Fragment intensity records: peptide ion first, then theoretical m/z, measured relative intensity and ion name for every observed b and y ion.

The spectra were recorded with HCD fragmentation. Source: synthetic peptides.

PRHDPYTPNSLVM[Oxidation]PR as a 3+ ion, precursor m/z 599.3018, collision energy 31
175.12	11	y1
253.63	10	b4²⁺
254.16	8	b2
272.17	14	y2
302.15	18	b5²⁺
383.69	33	b6²⁺
391.22	6	b3
419.21	14	y3
434.21	37	b7²⁺
465.25	67	y8²⁺
482.74	2	b8²⁺
506.25	100	b4
515.77	10	y9²⁺
518.28	41	y4
539.76	8	b9²⁺
583.27	3	b10²⁺
603.30	13	b5
631.36	18	y5
718.39	38	y6
766.36	28	b6
832.43	36	y7
867.41	29	b7
929.49	67	y8
1030.54	10	y9

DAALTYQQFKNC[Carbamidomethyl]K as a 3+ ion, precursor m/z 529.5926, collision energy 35
147.11	23	y1
187.07	100	b2
258.11	48	b3
307.14	16	y2
348.68	1	y5²⁺
371.19	3	b4
412.71	1	y6²⁺
421.19	26	y3
472.24	1	b5
476.74	10	y7²⁺
549.28	18	y4
558.27	35	y8²⁺
608.79	50	y9²⁺
665.33	21	y10²⁺
696.35	25	y5
700.85	13	y11²⁺
824.41	18	y6
952.47	13	y7
1115.53	9	y8
1216.58	5	y9

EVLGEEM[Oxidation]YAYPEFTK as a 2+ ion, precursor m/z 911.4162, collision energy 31
147.11	5	y1
229.12	30	b2
248.16	10	y2
342.20	3	b3
395.23	15	y3
399.22	2	b4
524.27	4	y4
528.27	3	b5
583.27	1	y9²⁺
621.32	100	y5
657.31	2	b6
784.39	32	y6
797.36	5	y13²⁺
855.42	22	y7
1018.49	17	y8
1038.44	2	b9
1165.52	8	y9
1294.57	10	y10
1423.61	3	y11
1480.63	12	y12
1593.71	3	y13

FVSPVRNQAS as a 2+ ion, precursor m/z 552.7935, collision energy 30
106.05	4	y1
177.09	4	y2
247.14	47	b2
334.18	16	b3
386.21	18	y7²⁺
429.73	12	y8²⁺
464.75	2	b8²⁺
500.27	2	b9²⁺
575.29	5	y5
674.36	4	y6
686.40	1	b6
771.41	45	y7
800.44	1	b7
858.44	100	y8
928.50	3	b8
957.51	4	y9
999.54	1	b9

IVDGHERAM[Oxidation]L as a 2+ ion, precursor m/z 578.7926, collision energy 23
213.16	38	b2
415.20	24	y7²⁺
472.72	83	y8²⁺
513.25	40	b9²⁺
522.25	100	y9²⁺
635.32	18	y5
772.38	17	y6
829.40	27	y7
944.43	85	y8

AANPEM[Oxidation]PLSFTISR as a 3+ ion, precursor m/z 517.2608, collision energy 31
143.08	57	b2
175.12	29	y1
188.12	2	y3²⁺
238.65	3	y4²⁺
257.12	17	b3
262.15	22	y2
375.24	21	y3
460.76	5	y8²⁺
476.28	35	y4
483.22	4	b5
534.28	11	y9²⁺
623.35	4	y5
647.33	47	y11²⁺
704.35	5	y12²⁺
710.38	26	y6
823.47	8	y7
920.52	100	y8
1067.56	13	y9
1196.60	4	y10

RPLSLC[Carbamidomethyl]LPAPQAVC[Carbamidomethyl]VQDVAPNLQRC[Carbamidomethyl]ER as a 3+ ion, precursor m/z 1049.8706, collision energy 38
175.12	46	y1
304.16	7	y2
420.74	7	b7²⁺
431.22	7	y6²⁺
454.28	6	b4
464.19	10	y3
469.27	8	b8²⁺
504.79	7	b9²⁺
536.77	22	y8²⁺
572.29	22	y9²⁺
617.34	13	b11²⁺
621.82	100	y10²⁺
652.86	10	b12²⁺
727.39	16	b6
840.48	44	b7
1008.57	73	b9
1072.53	10	y8
1154.57	10	y20²⁺
1242.64	7	y10
1304.71	9	b12
1905.97	6	b17

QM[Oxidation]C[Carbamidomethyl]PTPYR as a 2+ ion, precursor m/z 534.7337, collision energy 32
175.12	13	y1
268.64	1	y4²⁺
276.10	18	b2
317.17	6	y5²⁺
338.18	3	y2
397.19	10	y6²⁺
435.24	44	y3
436.13	2	b3
470.70	1	y7²⁺
536.28	10	y4
633.34	100	y5
634.23	1	b5
793.37	63	y6
940.40	3	y7

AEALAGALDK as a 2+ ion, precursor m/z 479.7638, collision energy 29
147.11	12	y1
201.09	100	b2
262.14	11	y2
272.12	65	b3
344.21	2	y7²⁺
375.22	9	y3
379.72	2	y8²⁺
385.21	10	b4
446.26	4	y4
456.25	4	b5
503.28	47	y5
513.27	2	b6
574.32	91	y6
584.30	3	b7
687.40	42	y7
758.44	100	y8
887.48	4	y9

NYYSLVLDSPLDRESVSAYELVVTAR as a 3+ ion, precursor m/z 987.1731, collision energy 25
175.12	6	y1
246.16	4	y2
278.11	43	b2
347.20	11	y3
441.18	45	b3
446.27	17	y4
475.77	1	y8²⁺
528.21	14	b4
545.34	16	y5
641.29	14	b5
658.42	13	y6
712.38	5	y13²⁺
740.36	26	b6
787.47	15	y7
790.43	10	y14²⁺
833.41	2	b14²⁺
847.94	4	y15²⁺
853.45	8	b7
876.93	4	b15²⁺
904.48	2	y16²⁺
926.46	4	b16²⁺
950.53	28	y8
953.01	24	y17²⁺
968.47	9	b8
969.98	2	b17²⁺
996.52	58	y18²⁺
1021.57	11	y9
1054.04	67	y19²⁺
1055.50	7	b9
1108.60	24	y10
1110.58	100	y20²⁺
1152.56	3	b10
1160.11	67	y21²⁺
1207.67	4	y11
1216.66	20	y22²⁺
1260.17	46	y23²⁺
1341.70	32	y24²⁺